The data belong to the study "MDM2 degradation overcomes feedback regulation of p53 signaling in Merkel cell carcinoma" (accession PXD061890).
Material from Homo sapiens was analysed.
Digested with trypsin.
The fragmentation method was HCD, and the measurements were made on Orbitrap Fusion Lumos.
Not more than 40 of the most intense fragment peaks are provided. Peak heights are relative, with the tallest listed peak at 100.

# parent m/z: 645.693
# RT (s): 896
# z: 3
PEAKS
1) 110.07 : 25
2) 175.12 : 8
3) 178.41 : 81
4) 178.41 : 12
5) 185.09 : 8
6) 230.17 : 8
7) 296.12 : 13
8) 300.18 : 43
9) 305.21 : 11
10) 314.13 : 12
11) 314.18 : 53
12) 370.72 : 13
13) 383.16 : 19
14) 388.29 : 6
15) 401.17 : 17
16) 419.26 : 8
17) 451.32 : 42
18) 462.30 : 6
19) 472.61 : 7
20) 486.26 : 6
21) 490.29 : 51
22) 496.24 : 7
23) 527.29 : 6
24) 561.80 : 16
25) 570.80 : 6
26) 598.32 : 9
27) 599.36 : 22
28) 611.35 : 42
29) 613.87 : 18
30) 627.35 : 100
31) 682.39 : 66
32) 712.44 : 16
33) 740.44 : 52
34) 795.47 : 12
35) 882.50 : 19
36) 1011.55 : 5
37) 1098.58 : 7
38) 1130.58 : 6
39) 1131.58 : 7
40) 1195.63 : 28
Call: [+304.2071]-NAHIPSESIAC[+57.0215]K[+304.2071] (high)
PTMs: a TMTpro tag on the N-terminus, carbamidomethylation on C11 and a TMTpro tag on K12
Chemical formula: C71[13C]14H141N19[15N]4O25S
Bonds covered: 11 of 11
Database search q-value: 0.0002
Neutral mass: 1934.057 Da
Order taken from the database: none
Interpreted peaks: 627.35 [b3], 682.39 [y3], 314.18 [b3^2+], 740.44 [b4], 490.29 [b2], 611.35 [y2], 451.32 [y1], 1195.63 [y8], 110.07 [Imm-H], 599.36 [a3], 882.50 [y5], 401.17 [internal PSES], 712.44 [a4], 561.80 [b8-H2O^2+], 370.72 [b4^2+], 296.12 [internal PSE-H2O], 314.13 [internal PSE], 795.47 [y4], 305.21 [whole tag], 598.32 [y8^2+], 419.26 [b1], 185.09 [internal PS], 1098.58 [y7], 527.29 [b7^2+], 570.80 [b8^2+], 462.30 [a2], 1011.55 [y6]